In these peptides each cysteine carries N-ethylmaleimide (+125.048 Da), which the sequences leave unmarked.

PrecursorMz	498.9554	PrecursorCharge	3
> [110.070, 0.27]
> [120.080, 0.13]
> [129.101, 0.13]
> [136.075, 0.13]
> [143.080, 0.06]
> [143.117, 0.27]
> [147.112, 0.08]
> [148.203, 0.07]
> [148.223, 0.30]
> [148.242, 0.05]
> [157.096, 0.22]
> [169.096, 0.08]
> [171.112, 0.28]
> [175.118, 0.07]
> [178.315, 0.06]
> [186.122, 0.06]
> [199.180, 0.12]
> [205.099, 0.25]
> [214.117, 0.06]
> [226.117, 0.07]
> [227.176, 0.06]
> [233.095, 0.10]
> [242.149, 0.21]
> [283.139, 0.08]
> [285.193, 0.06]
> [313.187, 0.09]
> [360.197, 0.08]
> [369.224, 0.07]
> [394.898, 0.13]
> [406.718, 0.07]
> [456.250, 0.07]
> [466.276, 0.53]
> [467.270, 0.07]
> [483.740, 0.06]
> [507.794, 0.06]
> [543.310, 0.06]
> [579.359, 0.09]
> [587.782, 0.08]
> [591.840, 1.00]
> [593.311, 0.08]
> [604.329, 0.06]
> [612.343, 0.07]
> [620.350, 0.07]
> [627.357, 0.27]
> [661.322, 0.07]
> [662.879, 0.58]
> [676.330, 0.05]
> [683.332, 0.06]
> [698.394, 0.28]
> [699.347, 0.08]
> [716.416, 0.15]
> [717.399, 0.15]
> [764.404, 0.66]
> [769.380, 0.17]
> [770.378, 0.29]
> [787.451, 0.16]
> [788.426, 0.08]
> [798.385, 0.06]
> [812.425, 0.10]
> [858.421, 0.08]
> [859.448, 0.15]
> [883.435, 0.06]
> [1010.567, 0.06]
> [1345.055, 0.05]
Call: VAAAPANIAHLPPPR (confidence 99%)
Modifications: none
Theoretical neutral mass: 1493.8467 Da
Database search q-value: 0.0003
Neutral mass: 1493.844 Da
Order not shown by the fragments: N7-I8
Matched peaks: 110.070 -> immonium H, 143.080 -> internal AA, 143.117 -> a2+, 169.096 -> internal AP, 171.112 -> b2+, 175.118 -> y1+, 214.117 -> internal AAA, 242.149 -> b3+, 283.139 -> internal PAN, 285.193 -> a4+, 313.187 -> b4+, 369.224 -> y3+, 466.276 -> y4+, 507.794 -> y9++, 543.310 -> y10++, 579.359 -> y5+, 591.840 -> y11++, 612.343 -> b13++, 627.357 -> y12++, 662.879 -> y13++, 698.394 -> y14++, 716.416 -> y6+, 787.451 -> y7+

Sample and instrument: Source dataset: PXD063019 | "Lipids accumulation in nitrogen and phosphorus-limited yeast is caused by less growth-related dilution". The study's record names Yarrowia lipolytica and Rhodotorula toruloides. Enzymatic digestion was performed using trypsin. Precursor fragmentation: HCD.